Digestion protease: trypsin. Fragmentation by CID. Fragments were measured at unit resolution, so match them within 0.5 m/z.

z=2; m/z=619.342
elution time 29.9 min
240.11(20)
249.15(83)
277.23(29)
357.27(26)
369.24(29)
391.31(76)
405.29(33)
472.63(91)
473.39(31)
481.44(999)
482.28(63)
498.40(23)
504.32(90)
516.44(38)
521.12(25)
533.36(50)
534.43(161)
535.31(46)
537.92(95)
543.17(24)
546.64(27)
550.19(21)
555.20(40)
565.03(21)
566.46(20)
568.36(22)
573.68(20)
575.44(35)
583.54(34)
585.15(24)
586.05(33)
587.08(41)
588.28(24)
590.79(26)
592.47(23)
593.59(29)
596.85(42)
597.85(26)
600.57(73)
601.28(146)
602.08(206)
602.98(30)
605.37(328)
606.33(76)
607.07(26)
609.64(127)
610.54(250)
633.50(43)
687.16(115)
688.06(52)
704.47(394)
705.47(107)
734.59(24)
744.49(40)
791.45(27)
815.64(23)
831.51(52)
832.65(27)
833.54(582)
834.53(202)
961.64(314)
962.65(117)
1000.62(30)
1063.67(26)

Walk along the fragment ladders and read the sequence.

With a charge of 2+, the precursor at m/z 619.342 amounts to 1236.669 Da as a neutral molecule.

y series (read from the C-terminus; start 19.018, water plus a proton):
y? 391.31: +372.29 = maybe W + W
y? 504.32: +113.01 = L/I
y? 605.37: +101.05 = T
y? 704.47: +99.10 = V
y? 833.54: +129.07 = E
y? 961.64: +128.10 = K/Q
MH+ minus the last y ion: 276.04 = a gap that fits E + F, or E + M(+15.99), or L/I + Y (order open)

Reading the b ions from the N-terminus, with a proton (1.007) as the start:
b2 277.23: +276.22 = a gap that fits E + F, or E + M(+15.99), or L/I + Y (order open)
b3 405.29: +128.06 = K/Q
b4 534.43: +129.14 = E
b5 633.50: +99.07 = V
b6 734.59: +101.09 = T
b? 1063.67: +329.08 = an unassigned stretch
Remainder from the last b ion to MH+ minus water: 156.00 = R

Joining the ladders at b 1063.67 and y 391.31: 216.30 = a gap that fits C + L/I, or D + T, or E + S (order open)

Partial sequence: {276.22}(K/Q)EVTL{216.30}R. L stands for leucine or isoleucine, which have the same mass.

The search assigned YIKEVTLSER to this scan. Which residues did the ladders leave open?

276.22 Da is YI, whose residues add up to 276.147.
216.30 Da is SE, whose residues add up to 216.075.
Its calculated mass is 1236.671 Da, and the precursor gives 1236.669.

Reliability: 0.99
What each peak is: y3 (391.31) | y4 (504.32) | y5 (605.37) | y6 (704.47) | y7 (833.54) | y8 (961.64) | y8 2+ (481.44) | y9 2+ (537.92) | b2 (277.23) | b3 (405.29) | b4 (534.43) | b5 (633.50) | b6 (734.59) | b9 (1063.67) | y8-H2O 2+ (472.63) | b4-H2O (516.44) | a2 (249.15) | precursor-H2O 2+ (610.54) | b4 isotope (535.31) | y5 isotope (606.33) | y6 isotope (705.47) | y7 isotope (834.53) | y8 isotope (962.65)